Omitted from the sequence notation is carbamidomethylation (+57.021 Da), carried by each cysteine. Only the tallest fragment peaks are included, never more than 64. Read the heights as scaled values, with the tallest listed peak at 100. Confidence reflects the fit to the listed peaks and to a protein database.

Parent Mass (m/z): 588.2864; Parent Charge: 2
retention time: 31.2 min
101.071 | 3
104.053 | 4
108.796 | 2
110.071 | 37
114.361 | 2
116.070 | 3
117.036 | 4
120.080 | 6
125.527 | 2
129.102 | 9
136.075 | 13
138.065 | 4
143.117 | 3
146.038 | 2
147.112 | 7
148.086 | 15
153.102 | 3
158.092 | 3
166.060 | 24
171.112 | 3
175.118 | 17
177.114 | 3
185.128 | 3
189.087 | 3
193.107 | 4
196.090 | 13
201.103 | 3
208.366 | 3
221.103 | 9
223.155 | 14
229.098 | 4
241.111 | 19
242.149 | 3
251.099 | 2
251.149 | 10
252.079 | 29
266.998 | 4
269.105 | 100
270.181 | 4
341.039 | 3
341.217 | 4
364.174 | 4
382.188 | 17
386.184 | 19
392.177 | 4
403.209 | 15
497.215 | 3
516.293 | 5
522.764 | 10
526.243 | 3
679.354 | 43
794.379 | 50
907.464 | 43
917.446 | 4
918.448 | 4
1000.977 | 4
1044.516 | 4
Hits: no peptide assigned
Observed mass: 1174.558 Da

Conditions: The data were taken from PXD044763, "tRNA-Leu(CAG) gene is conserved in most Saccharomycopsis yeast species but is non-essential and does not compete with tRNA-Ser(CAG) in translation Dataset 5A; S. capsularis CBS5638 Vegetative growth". Organism(s): Saccharomycopsis capsularis. Recorded for this sample: strain: CBS5638; material: cells; time: 3 days (vegetative growth); medium: YPD agar. Enzymatic digestion was performed using trypsin. Instrument used: Q Exactive. Fragmentation used: HCD.